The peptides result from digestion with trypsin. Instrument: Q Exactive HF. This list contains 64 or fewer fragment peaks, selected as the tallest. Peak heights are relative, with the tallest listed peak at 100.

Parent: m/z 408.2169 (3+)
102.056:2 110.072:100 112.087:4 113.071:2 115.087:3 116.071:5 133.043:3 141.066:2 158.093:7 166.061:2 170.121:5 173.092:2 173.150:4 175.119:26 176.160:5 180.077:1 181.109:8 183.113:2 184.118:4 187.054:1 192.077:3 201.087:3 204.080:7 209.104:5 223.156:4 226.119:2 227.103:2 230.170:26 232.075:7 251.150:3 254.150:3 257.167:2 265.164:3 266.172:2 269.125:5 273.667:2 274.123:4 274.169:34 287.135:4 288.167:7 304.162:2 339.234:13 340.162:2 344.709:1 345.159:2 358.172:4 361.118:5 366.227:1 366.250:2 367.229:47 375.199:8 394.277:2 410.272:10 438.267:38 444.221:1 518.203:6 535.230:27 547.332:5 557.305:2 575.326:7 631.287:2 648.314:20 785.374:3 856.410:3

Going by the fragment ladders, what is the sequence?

For the precursor at m/z 408.2169 in charge state 3+, the neutral mass is 1221.629 Da.

y series, C-terminal residue first, counted from water plus a proton (19.018):
y1 175.119: +156.101 = R
y2 304.162: +129.043 = E
y3 375.199: +71.037 = A
y4 535.230: +160.031 = C(+57.02)
y5 648.314: +113.084 = L/I
y6 785.374: +137.060 = H
y7 856.410: +71.036 = A
Gap between the last y ion and the whole peptide (MH+): 366.23 = H with the terminal +229.16

Here is the b series, read from the N-terminus and starting from a proton (1.007):
b1 367.229: +366.222 = H with the terminal +229.16
b2 438.267: +71.038 = A
b3 575.326: +137.059 = H

[TMT6plex]-HAHLC[Carbamidomethyl]AER matches; calculated mass 1221.624 Da. These steps cannot tell L from I.

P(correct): 99%
Fragment assignments:
mz,ion
102.056,imm(E)
110.072,imm(H)
112.087,imm(R-NH3)
133.043,imm(C(cam))
158.093,y1-NH3+
173.092,internal AE-CO
175.119,y1+
181.109,internal AH-CO
184.118,b1++
201.087,internal AE
204.080,internal C[Carbamidomethyl]A-CO
209.104,internal AH
223.156,internal HL-CO
230.170,cleaved tag
232.075,internal C[Carbamidomethyl]A
251.150,internal HL
274.123,internal LC[Carbamidomethyl]
287.135,y2-NH3+
288.167,b3++
304.162,y2+
339.234,a1+
344.709,b4++
345.159,internal LC[Carbamidomethyl]A
358.172,y3-NH3+
361.118,internal C[Carbamidomethyl]AE
367.229,b1+
375.199,y3+
410.272,a2+
438.267,b2+
518.203,y4-NH3+
535.230,y4+
547.332,a3+
575.326,b3+
631.287,y5-NH3+
648.314,y5+
785.374,y6+
856.410,y7+